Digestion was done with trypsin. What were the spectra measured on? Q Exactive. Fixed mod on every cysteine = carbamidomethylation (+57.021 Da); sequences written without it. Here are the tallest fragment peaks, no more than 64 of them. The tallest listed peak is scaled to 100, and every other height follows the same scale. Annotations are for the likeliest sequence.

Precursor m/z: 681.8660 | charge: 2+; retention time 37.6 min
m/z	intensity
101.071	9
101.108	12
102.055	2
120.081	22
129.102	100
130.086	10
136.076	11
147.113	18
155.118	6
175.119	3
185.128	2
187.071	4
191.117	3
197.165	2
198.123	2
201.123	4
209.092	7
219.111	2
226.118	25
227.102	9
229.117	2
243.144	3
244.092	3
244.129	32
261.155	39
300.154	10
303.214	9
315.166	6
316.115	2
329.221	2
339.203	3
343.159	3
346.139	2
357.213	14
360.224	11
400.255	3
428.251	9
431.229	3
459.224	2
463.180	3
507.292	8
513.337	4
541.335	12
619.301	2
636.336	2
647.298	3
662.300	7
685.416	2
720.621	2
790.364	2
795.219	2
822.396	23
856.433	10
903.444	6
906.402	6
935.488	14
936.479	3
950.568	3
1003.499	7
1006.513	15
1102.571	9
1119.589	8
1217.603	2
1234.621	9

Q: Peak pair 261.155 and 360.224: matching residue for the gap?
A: The difference is 99.069, which corresponds to valine (V), residue mass 99.068.

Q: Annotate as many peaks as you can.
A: 147.11 is y1, 261.16 is y2, 360.22 is y3, 507.29 is y4, 636.34 is y5, 822.40 is y7, 935.49 is y8, 1006.51 is y9, 1119.59 is y10, 1234.62 is y11, 244.13 is b2, 357.21 is b3, 428.25 is b4, 541.34 is b5, 856.43 is b8, 1003.50 is b9, 1102.57 is b10, 129.10 is y1-18, 130.09 is y1-17, 243.14 is y2-18, 619.30 is y5-17, 1217.60 is y11-17, 226.12 is b2-18, 227.10 is b2-17, 339.20 is b3-18, 101.11 is a1, 329.22 is a3, 400.26 is a4, 513.34 is a5, 185.13 is internal-IA, 187.07 is internal-GE, 201.12 is internal-DI-28, 229.12 is internal-DI, 300.15 is internal-DIA, 316.12 is internal-GEE, 463.18 is internal-GEEF, 102.06 is imm. E, 120.08 is imm. F

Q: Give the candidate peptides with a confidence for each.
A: KDIALGEEFVNK
Match confidence: 99%
Other contenders: none

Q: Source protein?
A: Malate dehydrogenase (mdh, P61891), residues 301 to 312.

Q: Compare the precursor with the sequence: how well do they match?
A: The error is -1.2 ppm, given a calculated m/z of 681.8668.

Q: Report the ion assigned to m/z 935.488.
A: m/z 935.488 = y8; the last 8 residues (LGEEFVNK), charge 1+.

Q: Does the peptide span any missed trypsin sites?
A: Number missed: 1, directly after K1.